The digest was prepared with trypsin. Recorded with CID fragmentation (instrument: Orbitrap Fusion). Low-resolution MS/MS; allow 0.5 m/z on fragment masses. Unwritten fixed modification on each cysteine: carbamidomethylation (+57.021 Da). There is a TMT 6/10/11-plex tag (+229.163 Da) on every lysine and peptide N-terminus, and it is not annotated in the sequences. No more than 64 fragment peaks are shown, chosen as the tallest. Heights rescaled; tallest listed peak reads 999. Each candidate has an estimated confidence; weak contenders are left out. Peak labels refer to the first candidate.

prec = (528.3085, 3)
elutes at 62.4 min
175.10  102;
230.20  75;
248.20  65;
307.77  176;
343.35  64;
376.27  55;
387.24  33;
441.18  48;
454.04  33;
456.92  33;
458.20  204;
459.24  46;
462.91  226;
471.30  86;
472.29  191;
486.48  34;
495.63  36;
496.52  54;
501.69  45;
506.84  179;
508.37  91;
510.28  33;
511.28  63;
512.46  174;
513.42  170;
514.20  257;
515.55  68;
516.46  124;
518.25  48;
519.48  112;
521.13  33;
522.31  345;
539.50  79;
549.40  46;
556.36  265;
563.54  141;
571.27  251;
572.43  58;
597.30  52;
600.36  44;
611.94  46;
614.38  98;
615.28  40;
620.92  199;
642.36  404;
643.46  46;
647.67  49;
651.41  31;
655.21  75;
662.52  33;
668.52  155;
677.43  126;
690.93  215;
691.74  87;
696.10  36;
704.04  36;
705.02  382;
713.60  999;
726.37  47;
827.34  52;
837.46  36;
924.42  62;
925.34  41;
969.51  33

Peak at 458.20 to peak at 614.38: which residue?
The two peaks differ by 156.18; this matches arginine (R), residue mass 156.10.

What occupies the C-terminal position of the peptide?
It is arginine (R).

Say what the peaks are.
642.36 b(4), 705.02 b(11)(2+), 522.31 precursor-18(3+), 556.36 y(10)(2+), 571.27 b(3), 458.20 y(4), 620.92 y(11)(2+), 472.29 b(2), 506.84 y(9)(2+), 307.77 y(5)(2+), 563.54 b(8)(2+), 175.10 y(1), 614.38 y(5), 471.30 y(8)(2+), 924.42 y(8)-17, 572.43 b(3) 13C, 597.30 y(5)-17, 441.18 y(4)-17, 726.37 y(6)-17, 643.46 b(4) 13C, 459.24 y(4) 13C, 925.34 y(8)-17 13C, 615.28 y(5) 13C, 969.51 b(7)

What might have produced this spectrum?
  LEVAPTERPSVR (99%)